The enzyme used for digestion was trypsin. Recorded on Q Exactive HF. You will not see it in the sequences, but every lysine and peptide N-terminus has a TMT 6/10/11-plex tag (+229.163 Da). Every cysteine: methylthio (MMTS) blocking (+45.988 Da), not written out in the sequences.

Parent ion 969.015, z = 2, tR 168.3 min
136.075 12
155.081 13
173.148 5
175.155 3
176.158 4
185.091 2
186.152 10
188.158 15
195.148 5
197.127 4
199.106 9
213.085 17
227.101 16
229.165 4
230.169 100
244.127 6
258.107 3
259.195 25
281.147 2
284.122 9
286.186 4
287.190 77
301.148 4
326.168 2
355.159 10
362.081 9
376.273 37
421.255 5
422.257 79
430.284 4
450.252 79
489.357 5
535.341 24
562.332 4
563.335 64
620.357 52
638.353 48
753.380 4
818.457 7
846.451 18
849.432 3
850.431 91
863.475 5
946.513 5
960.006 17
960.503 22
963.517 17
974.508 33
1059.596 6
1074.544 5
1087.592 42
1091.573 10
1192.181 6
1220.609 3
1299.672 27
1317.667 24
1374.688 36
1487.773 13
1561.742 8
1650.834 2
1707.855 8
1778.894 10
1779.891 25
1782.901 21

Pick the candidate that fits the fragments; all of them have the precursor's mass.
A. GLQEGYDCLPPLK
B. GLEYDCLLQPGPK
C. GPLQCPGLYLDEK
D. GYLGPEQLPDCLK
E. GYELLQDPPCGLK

Candidate D, GYLGPEQLPDCLK. Per candidate, the matched b and y ions number 5 for A, 4 for B, 6 for C, 21 for D and 7 for E.

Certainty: very high
Annotation:
intact tag	230.169
y5	850.431
b2	450.252
a2	422.257
b1	287.190
b3	563.335
b4	620.357
y3	638.353
b8	1087.592
y1	376.273
y10	1374.688
b7	974.508
b10	1299.672
a1	259.195
y9	1317.667
a3	535.341
p-NH3 2+	960.503
b6	846.451
y6	963.517
p-H2O 2+	960.006
internal PD	213.085
internal PE	227.101
internal GP	155.081
y11	1487.773
immonium Y	136.075
internal PEQ	355.159
y7	1091.573
internal PE-CO	199.106
internal PDC	362.081
internal GPE	284.122
b12	1561.742
a6	818.457
a8	1059.596
y2	489.357
a7	946.513
y7-NH3	1074.544
y4	753.380
y8	1220.609
internal EQ	258.107
internal PD-CO	185.091
y12	1650.834
internal LPD	326.168